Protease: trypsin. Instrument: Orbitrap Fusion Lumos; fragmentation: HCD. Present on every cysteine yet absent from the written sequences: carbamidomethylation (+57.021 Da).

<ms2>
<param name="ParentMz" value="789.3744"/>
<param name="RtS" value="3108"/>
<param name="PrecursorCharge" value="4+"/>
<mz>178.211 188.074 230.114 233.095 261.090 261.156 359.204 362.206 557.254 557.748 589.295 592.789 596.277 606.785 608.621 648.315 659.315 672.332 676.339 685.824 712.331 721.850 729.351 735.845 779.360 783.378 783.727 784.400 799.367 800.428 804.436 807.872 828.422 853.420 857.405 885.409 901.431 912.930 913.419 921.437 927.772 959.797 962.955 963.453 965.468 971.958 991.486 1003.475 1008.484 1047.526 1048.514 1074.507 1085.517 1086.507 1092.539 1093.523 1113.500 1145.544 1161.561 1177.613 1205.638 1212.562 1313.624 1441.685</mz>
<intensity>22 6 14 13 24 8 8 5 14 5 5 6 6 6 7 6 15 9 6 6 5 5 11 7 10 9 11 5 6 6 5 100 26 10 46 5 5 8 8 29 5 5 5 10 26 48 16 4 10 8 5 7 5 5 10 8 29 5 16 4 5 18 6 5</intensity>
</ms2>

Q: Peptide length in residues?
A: Peptide length = 29 residues.

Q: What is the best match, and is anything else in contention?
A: MELERPGGNEVTQVGSTSYRTGSETESPR - very strong, 99%

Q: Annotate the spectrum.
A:
ion	m/z
internal TQ	230.114
a2	233.095
b2	261.090
y3	359.204
b10^2+	557.254
y5	589.295
b11^2+	606.785
y18^3+	648.315
b5	659.315
b13-18^2+	712.331
y13^2+	735.845
y14^2+	779.360
y15^2+	807.872
y16^2+	857.405
y17-17^2+	912.930
y17^2+	921.437
y26^3+	927.772
y18-18^2+	962.955
y18-18^2+ iso1	963.453
y27^3+	965.468
y18^2+	971.958
y28^3+	1008.484
b10	1113.500
b11	1212.562
b12	1313.624
b13	1441.685
Probably co-isolated: LRTEGDGVYTLNNEKQWTNK, 3+, precursor 789.40. Ions: y2 261.156, y3 362.206, b6 672.332, y5 676.339, b7 729.351, y6 804.436, b8 828.422, b9 991.486, y8 1047.526, b10 1092.539, y9 1161.561